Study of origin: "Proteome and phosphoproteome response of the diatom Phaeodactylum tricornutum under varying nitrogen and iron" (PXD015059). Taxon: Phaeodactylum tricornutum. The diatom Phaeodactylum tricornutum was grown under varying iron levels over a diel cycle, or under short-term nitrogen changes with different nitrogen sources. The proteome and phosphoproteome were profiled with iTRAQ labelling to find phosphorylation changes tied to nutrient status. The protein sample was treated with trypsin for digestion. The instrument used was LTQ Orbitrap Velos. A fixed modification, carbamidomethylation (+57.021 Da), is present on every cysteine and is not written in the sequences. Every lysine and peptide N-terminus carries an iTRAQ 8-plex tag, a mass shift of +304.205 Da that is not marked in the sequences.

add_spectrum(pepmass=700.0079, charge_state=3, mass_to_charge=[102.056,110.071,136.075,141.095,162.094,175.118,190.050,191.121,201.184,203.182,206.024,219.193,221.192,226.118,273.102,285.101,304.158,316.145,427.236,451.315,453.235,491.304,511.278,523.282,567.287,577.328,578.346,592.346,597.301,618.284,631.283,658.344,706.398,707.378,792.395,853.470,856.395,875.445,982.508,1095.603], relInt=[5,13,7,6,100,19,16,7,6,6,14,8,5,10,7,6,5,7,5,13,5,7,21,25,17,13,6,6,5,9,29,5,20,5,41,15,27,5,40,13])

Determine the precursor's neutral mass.
M = (m/z − 1.00728) × 3 = 2097.002 Da.

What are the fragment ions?
175.118 (y1 +R), 631.283 (y5), 316.145 (y5++), 856.395 (y7 +PQ), 491.304 (b2 +SV), 706.398 (b4 +TN), 853.470 (b5 +F), 982.508 (b6 +E), 1095.603 (b7 +L), 567.287 (y5-CH4SO), 792.395 (y7-CH4SO)

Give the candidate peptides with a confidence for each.
SVTNFELM(ox)PQPPM(ox)DR - 0.99

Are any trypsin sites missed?
No missed cleavages.

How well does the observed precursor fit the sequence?
Theoretical m/z 700.0132; mass error -7.6 ppm.

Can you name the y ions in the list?
y1, y5 and y7.

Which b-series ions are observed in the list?
b2, b4, b5, b6 and b7.